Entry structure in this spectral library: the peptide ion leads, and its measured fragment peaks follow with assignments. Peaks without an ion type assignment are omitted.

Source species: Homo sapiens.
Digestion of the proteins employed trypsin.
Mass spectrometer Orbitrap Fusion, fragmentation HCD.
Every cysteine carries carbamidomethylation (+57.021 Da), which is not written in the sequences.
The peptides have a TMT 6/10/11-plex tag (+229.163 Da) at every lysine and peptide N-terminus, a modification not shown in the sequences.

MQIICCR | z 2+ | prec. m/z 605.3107
- 112.087/14 <imm R-NH3>
- 133.043/21 <imm C(cam)>
- 158.092/17 <y1-NH3>
- 175.119/53 <y1>
- 230.170/90 <tag ion>
- 318.123/37 <y2-NH3>
- 333.216/18 <a1>
- 335.150/15 <y2>
- 361.210/40 <b1>
- 478.154/43 <y3-NH3>
- 489.269/59 <b2>
- 495.180/14 <y3>
- 574.359/18 <a3>
- 596.797/18 <parent-NH3^2+>
- 602.354/100 <b3>
- 608.264/24 <y4>
- 715.438/75 <b4>
- 721.348/28 <y5>
- 849.407/65 <y6>
- 875.470/28 <b5>
Est. probability: 99%

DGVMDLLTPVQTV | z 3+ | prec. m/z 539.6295
- 104.053/9 <imm M>
- 118.086/10 <y1>
- 169.133/9 <internal-PV-CO>
- 197.128/9 <internal-PV>
- 201.123/8 <y2-H2O>
- 219.134/15 <y2>
- 247.075/8 <internal-MD>
- 325.187/16 <internal-PVQ>
- 329.181/7 <y3-H2O>
- 426.234/8 <internal-TPVQ>
- 501.287/36 <b3>
- 525.303/7 <y5-H2O>
- 543.314/7 <y5>
- 632.328/11 <b4>
- 644.362/8 <y6>
- 747.354/100 <b5>
- 860.438/50 <b6>
- 973.521/12 <b7>
- 1056.554/8 <b8-H2O>
- 1074.570/8 <b8>
Est. probability: 99%